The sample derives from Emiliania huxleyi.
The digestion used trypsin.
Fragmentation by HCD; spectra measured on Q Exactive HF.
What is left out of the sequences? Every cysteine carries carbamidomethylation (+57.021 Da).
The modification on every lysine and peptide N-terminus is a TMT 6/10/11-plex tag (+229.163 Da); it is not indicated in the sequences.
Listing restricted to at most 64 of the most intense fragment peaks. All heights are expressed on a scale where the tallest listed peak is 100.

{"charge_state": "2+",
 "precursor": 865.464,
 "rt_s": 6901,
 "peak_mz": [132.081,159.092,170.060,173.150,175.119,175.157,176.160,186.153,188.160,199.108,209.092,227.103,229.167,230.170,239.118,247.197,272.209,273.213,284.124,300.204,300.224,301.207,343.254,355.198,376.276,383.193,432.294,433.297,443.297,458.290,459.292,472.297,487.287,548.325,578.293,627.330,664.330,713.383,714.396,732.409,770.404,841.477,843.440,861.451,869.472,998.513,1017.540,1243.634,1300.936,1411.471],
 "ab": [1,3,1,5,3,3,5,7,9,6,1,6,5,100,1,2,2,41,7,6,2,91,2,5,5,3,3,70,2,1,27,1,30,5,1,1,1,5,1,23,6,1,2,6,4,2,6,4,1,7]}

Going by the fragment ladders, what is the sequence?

Precursor: m/z 865.464; charge: 2+; neutral mass: 1728.913 Da.

y fragments, read from the C-terminus, starting with one water and one proton (19.018):
y1 376.276: +357.258 = K(+229.16)
y2 433.297: +57.021 = G
y3 548.325: +115.028 = D
y5 732.409: +184.084 = a gap, perhaps P + S
y6 861.451: +129.042 = E
y? 1017.540: +156.089 = a gap, perhaps R, or G + V
y? 1243.634: +226.094 = a gap, perhaps E + P
How far from the last y ion to MH+? 486.29 = a gap, perhaps A + W, after taking off the terminal +229.16

For the b series, read from the N-terminus and start from a proton (1.007):
b1 301.207: +300.200 = A with the terminal +229.16
b2 487.287: +186.080 = W
b4 713.383: +226.096 = a gap, perhaps E + P
b5 770.404: +57.021 = G
b6 869.472: +99.068 = V
b7 998.513: +129.041 = E

These steps get as far as AW{226.096}GVE{184.084}DGK, leaving the gaps open.

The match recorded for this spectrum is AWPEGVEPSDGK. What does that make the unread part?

226.096 = PE (calculated 226.095)
184.084 = PS (calculated 184.085)
The whole peptide comes to 1728.909 Da, against 1728.913 measured.

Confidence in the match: firm
Ions assigned: immonium W = 159.092 | int(PE-CO) = 199.108 | int(PE-H2O) = 209.092 | int(PE) = 227.103 | tag ion = 230.170 | a_1 = 273.213 | int(PEG) = 284.124 | b_1 = 301.207 | y_1 = 376.276 | int(PEGV) = 383.193 | y_2 = 433.297 | a_2 = 459.292 | b_2 = 487.287 | y_3 = 548.325 | b_4 = 713.383 | y_5-H2O = 714.396 | y_5 = 732.409 | b_5 = 770.404 | a_6 = 841.477 | y_6-H2O = 843.440 | y_6 = 861.451 | b_6 = 869.472 | b_7 = 998.513 | y_8 = 1017.540 | y_10 = 1243.634